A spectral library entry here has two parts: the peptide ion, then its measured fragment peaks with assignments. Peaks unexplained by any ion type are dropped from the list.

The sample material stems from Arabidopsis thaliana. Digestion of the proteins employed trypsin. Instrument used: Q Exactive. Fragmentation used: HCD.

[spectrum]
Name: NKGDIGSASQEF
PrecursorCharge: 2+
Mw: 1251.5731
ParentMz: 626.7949
|Peak m/z|RelativeIntensity|Ion|
|---:|---:|---:|
|1087.5020|12.2|b11|
|1070.4578|4.5|b11-NH3|
|958.4594|30.1|b10|
|830.3933|17.6|b9|
|812.3909|5.6|b9-H2O|
|743.3644|26.9|b8|
|726.3358|5.2|b8-NH3|
|672.3292|16.3|b7|
|655.3047|6.1|b7-NH3|
|654.3206|11.9|b7-H2O|
|585.2961|6.9|b6|
|544.2570|5.9|b11²⁺|
|528.2778|31.8|b5|
|493.1926|5.3|y4-NH3|
|415.1957|25.1|b4|
|406.7001|17.0|b9-H2O²⁺|
|405.1782|6.4|y3-H2O|
|397.1810|4.7|b4-H2O|
|363.1821|14.4|b8-H2O²⁺|
|345.1416|13.8|internal SQE|
|327.6627|5.8|b7-H2O²⁺|
|295.1306|12.5|y2|
|277.1179|96.0|y2-H2O|
|258.1082|15.0|internal QE|
|243.1463|11.4|b2|
|240.0963|12.6|internal QE-H2O|
|226.1187|18.5|b2-NH3|
|216.0980|33.6|internal SQ|
|198.0873|7.5|internal SQ-H2O|
|166.0862|100.0|y1|
|159.0760|7.0|internal SA|
|120.0810|67.2|Imm-F|
|102.0552|22.4|Imm-E|
|101.0714|16.0|Imm-Q|
Reliability: confident, 99%